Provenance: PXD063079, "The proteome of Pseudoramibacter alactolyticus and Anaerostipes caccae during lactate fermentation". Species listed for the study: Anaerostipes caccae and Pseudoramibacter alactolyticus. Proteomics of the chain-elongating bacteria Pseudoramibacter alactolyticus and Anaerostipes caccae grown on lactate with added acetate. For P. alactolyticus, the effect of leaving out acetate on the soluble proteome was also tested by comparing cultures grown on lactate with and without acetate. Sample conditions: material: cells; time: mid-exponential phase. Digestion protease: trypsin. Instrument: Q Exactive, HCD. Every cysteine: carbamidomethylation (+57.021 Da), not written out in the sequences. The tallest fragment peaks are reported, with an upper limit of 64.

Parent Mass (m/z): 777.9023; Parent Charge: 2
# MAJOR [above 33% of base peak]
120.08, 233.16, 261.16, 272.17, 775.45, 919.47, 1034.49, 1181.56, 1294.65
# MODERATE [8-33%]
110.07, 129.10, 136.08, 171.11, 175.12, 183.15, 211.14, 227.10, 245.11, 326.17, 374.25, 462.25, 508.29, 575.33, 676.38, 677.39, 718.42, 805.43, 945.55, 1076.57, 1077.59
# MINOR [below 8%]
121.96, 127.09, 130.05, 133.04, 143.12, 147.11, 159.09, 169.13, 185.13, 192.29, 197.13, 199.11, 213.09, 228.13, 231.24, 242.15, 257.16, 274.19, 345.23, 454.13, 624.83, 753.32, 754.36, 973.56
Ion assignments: y1 +R at 175.12, y2 +V at 274.19, y4 +GM at 462.25, y5 +L at 575.33, y6 +T at 676.38, y7 +E at 805.43, y8 +N at 919.47, y9 +D at 1034.49, y10 +F at 1181.56, y11 +L at 1294.65, b2 +IF at 261.16, b3 +L at 374.25, y2-NH3 at 257.16, a2 at 233.16, internal-LG-CO at 143.12, internal-LG at 171.11, imm(F) at 120.08
Proposed peptide: IFLFDNETLGMVR [very high]
Mods: none | Elemental formula: C71H111N17O20S | Error: -0.7 ppm | Matched intensity: 61% | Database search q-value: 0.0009 | Protein match: Acetolactate synthase (ilvB, E6MG96) | Protein positions: 457-469 | Measured neutral mass: 1553.790 Da | Residues whose order the peaks leave open: I1-F2, G10-M11